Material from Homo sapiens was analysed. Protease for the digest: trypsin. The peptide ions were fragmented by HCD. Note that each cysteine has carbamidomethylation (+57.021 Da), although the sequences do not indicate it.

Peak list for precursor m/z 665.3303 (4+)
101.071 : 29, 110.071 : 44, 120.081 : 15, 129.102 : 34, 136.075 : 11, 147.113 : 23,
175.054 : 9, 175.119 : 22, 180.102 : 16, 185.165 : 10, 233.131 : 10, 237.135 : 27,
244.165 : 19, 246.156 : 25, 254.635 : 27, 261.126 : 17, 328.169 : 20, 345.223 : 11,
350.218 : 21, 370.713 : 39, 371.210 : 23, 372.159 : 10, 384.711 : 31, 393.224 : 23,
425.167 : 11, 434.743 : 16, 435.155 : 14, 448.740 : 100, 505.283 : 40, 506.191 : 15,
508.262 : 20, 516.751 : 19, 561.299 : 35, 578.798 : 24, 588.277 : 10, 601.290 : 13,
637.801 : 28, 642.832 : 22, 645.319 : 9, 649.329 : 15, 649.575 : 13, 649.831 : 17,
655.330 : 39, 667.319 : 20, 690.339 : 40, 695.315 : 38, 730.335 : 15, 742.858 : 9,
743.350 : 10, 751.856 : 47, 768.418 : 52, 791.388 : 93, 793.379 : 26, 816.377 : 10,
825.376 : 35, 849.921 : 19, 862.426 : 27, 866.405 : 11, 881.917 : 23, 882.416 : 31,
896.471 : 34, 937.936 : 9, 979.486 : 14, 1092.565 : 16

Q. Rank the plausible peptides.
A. HRVDFLQLM[+15.9949]IDSQNSKETESHK [99%]

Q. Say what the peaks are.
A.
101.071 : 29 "imm Q", 110.071 : 44 "imm H", 120.081 : 15 "imm F", 129.102 : 34 "y1-H2O+", 136.075 : 11 "?", 147.113 : 23 "y1+",
175.054 : 9 "?", 175.119 : 22 "?", 180.102 : 16 "?", 185.165 : 10 "?", 233.131 : 10 "internal LM[+15.9949]-CO", 237.135 : 27 "?",
244.165 : 19 "?", 246.156 : 25 "?", 254.635 : 27 "b4++", 261.126 : 17 "internal LM[+15.9949]", 328.169 : 20 "b5++", 345.223 : 11 "?",
350.218 : 21 "?", 370.713 : 39 "?", 371.210 : 23 "?", 372.159 : 10 "?", 384.711 : 31 "b6++", 393.224 : 23 "?",
425.167 : 11 "?", 434.743 : 16 "?", 435.155 : 14 "?", 448.740 : 100 "b7++", 505.283 : 40 "b8++", 506.191 : 15 "?",
508.262 : 20 "b4+", 516.751 : 19 "?", 561.299 : 35 "?", 578.798 : 24 "b9++", 588.277 : 10 "y15+++", 601.290 : 13 "y5+",
637.801 : 28 "y11++", 642.832 : 22 "?", 645.319 : 9 "?", 649.329 : 15 "precursor-CH4SO++++", 649.575 : 13 "precursor-CH4SO++++ M+1", 649.831 : 17 "precursor-CH4SO++++ M+2",
655.330 : 39 "b5+", 667.319 : 20 "?", 690.339 : 40 "?", 695.315 : 38 "y12++", 730.335 : 15 "y6+", 742.858 : 9 "y13-H2O++",
743.350 : 10 "y13-NH3++", 751.856 : 47 "y13++", 768.418 : 52 "b6+", 791.388 : 93 "b13-H2O++", 793.379 : 26 "y14-CH4SO++", 816.377 : 10 "y14-H2O++",
825.376 : 35 "y14++", 849.921 : 19 "y15-CH4SO++", 862.426 : 27 "?", 866.405 : 11 "?", 881.917 : 23 "y15++", 882.416 : 31 "y15++ M+1",
896.471 : 34 "b7+", 937.936 : 9 "?", 979.486 : 14 "?", 1092.565 : 16 "?"

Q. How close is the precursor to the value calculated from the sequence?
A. The calculated value is m/z 665.3290, and the resulting error is +2.0 ppm.

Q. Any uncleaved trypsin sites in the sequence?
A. Number missed: 2, directly after R2 and K16.